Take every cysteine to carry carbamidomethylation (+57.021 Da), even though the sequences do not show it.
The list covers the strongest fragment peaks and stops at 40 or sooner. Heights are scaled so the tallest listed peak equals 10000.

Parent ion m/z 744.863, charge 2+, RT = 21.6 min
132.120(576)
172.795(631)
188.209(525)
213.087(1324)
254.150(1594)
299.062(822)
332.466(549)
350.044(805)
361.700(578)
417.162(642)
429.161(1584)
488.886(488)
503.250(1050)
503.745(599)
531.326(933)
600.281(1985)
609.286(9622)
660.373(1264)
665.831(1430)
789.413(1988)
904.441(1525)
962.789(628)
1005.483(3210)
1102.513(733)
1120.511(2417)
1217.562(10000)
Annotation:
531.326 y4
660.373 y5 +E
789.413 y6 +E
904.441 y7 +D
1005.483 y8 +T
503.250 y8²⁺
1120.511 y9 +D
1217.562 y10 +P
609.286 y10²⁺
665.831 y11²⁺ +L
1102.513 y9-H2O
600.281 y10-H2O²⁺
254.150 b3-H2O
213.087 internal-PD
429.161 internal-PDTD
Suggested sequence: GTLPDTDEEVERK
Estimated confidence: very high, 99%
Close rivals: nothing close
Modified residues: none | Molecular formula: C61H101N17O26 | Calculated mass: 1487.7104 Da | Observed mass: 1487.711 Da

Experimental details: Enzyme used for proteolysis: trypsin. Spectra were recorded on Q Exactive HF using HCD fragmentation.